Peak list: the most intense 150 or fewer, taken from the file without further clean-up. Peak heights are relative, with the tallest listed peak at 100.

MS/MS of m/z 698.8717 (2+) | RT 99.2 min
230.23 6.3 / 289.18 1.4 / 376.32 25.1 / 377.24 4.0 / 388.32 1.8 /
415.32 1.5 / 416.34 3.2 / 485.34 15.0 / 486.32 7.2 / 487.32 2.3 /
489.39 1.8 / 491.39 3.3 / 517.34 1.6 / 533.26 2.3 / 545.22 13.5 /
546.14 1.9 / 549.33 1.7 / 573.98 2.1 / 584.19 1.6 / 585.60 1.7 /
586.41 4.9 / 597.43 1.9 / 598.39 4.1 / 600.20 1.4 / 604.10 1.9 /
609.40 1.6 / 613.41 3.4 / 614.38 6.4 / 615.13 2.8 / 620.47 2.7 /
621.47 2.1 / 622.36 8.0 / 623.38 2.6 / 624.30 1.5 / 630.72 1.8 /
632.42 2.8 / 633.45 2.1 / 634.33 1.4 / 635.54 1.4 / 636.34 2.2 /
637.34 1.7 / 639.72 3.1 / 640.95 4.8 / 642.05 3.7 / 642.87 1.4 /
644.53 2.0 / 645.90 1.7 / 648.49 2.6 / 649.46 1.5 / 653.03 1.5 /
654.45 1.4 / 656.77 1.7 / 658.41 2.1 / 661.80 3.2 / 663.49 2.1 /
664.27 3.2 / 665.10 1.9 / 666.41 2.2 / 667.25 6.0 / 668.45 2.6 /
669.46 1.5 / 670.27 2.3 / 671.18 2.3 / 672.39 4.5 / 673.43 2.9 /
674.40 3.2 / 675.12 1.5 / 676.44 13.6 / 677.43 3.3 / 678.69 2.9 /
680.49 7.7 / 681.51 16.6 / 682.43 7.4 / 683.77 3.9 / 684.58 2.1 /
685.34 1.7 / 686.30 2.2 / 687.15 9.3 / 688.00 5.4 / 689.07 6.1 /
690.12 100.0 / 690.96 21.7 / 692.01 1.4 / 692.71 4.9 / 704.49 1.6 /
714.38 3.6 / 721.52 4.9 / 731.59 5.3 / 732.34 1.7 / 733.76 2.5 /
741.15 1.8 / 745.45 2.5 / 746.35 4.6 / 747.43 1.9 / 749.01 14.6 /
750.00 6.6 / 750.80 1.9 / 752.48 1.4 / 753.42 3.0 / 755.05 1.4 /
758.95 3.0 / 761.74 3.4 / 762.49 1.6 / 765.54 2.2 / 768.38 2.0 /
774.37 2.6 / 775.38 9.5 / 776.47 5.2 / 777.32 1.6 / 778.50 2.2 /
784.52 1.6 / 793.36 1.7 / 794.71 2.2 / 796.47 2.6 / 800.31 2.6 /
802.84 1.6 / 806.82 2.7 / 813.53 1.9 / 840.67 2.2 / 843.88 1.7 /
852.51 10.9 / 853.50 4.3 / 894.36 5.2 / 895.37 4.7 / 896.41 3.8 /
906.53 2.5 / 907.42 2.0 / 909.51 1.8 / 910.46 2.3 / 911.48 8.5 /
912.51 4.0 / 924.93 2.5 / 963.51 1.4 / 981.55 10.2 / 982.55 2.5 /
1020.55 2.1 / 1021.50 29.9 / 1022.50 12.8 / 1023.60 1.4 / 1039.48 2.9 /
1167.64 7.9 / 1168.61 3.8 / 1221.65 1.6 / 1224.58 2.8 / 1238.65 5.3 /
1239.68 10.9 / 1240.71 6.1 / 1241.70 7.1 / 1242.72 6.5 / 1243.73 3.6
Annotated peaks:
376.32 → y1
622.36 → y3
721.52 → y4
852.51 → y5
981.55 → y6
416.34 → b1
545.22 → b2
676.44 → b3
775.38 → b4
906.53 → b5
1021.50 → b6
658.41 → b3-18
690.12 → precursor-18^2
377.24 → y1+i
546.14 → b2+i
623.38 → y3+i
677.43 → b3+i
776.47 → b4+i
853.50 → y5+i
982.55 → y6+i
1022.50 → b6+i
Best match: [TMT6plex]-WEMVMDK[TMT6plex]
How sure: 99%
Modified residues: a TMT 6/10/11-plex tag on the N-terminus and a TMT 6/10/11-plex tag on K7
Molecular formula: C57[13C]8H103N11[15N]2O16S2
Precursor mass error: -0.6 ppm
Share of listed intensity explained: 37%
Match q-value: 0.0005
Source protein: StAR-related lipid transfer protein 7, mitochondrial (STARD7, Q9NQZ5)
Precursor neutral mass: 1395.729 Da
Order taken from the database: none

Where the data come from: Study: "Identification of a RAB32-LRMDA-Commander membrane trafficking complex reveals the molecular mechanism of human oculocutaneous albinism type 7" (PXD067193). In terms of species, the sample is from Homo sapiens. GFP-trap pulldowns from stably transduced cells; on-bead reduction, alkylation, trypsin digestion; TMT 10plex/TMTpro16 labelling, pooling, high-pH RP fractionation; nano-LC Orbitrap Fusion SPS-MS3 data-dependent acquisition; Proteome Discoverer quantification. Sample conditions: material: GFP-trap pulldown from cultured cells; treatment: GFP-trap pull-down; method: TMT 10plex, high-pH fractionated, SPS-MS3, Proteome Discoverer result file. Digestion of the proteins employed trypsin. The peptide ions were fragmented by CID. The fragment scans are low resolution (about ±0.5 m/z).